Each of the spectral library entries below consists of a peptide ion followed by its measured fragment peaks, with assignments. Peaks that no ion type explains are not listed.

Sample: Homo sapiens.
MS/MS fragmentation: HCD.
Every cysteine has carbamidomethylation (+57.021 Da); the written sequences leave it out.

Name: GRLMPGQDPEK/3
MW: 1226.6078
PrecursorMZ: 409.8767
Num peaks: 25
101.072 8 imm Q
102.055 11 imm E
104.054 20 imm M
129.103 48 y1-H2O
130.086 24 y1-NH3
147.114 35 y1
155.081 9 internal PG
197.103 25 b2-NH3
199.108 19 internal PE-CO
214.130 50 b2
227.102 20 internal PE
258.145 21 y2-H2O
283.139 8 internal PGQ
299.219 31 a3
327.214 62 b3
373.209 100 y3
385.690 15 y7++
398.167 19 internal PGQD
430.262 36 a4
458.256 92 b4
488.234 19 y4
612.329 8 b6
616.302 8 y5
673.313 21 y6
770.366 25 y7
How sure: high, 99%